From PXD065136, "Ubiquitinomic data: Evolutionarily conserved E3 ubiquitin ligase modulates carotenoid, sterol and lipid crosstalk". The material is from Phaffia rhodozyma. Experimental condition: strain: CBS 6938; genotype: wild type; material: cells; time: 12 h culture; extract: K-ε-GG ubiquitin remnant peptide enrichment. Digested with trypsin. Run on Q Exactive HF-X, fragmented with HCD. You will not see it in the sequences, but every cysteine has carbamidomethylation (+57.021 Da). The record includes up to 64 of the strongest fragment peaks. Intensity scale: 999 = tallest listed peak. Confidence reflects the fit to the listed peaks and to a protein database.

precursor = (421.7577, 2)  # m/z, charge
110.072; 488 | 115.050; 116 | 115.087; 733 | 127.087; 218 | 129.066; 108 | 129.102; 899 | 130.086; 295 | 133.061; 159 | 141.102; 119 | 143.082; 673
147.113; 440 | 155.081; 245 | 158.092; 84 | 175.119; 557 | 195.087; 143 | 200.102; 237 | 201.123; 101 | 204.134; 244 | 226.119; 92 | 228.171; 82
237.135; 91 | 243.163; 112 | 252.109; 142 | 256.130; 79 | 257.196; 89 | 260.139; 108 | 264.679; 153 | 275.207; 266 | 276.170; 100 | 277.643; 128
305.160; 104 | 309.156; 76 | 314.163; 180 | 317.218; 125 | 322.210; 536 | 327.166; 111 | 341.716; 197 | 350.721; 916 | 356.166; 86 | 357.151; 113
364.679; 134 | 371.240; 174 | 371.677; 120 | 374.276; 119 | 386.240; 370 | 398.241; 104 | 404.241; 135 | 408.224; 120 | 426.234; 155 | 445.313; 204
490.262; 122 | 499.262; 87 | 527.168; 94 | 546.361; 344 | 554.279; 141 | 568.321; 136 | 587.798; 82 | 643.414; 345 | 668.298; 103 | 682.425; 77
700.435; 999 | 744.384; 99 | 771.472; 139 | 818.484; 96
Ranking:
- AAGPTAVKK (prob. 0.99)
Modifications: none; Chemical formula: C37H67N11O11; Error: -1.5 ppm; Intensity explained: 63%; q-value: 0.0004; Source protein: Ribosomal protein (A0A0F7SLH7); Residues: 89-97; Observed mass: 841.501 Da; Order not shown by the fragments: none
Interpreted peaks: 147.113 (y1 +K), 275.207 (y2 +K), 374.276 (y3 +V), 445.313 (y4 +A), 546.361 (y5 +T), 643.414 (y6 +P), 322.210 (y6²⁺), 700.435 (y7 +G), 350.721 (y7²⁺), 771.472 (y8 +A), 386.240 (y8²⁺), 143.082 (b2 +AA), 200.102 (b3 +G), 129.102 (y1-H2O), 130.086 (y1-NH3), 257.196 (y2-H2O), 264.679 (y5-H2O²⁺), 682.425 (y7-H2O), 341.716 (y7-H2O²⁺), 115.087 (a2), 127.087 (int(GP-CO)), 129.066 (int(AG)), 155.081 (int(GP)), 226.119 (int(AGP)), 228.171 (int(VK)), 256.130 (int(GPT)), 327.166 (int(AGPT))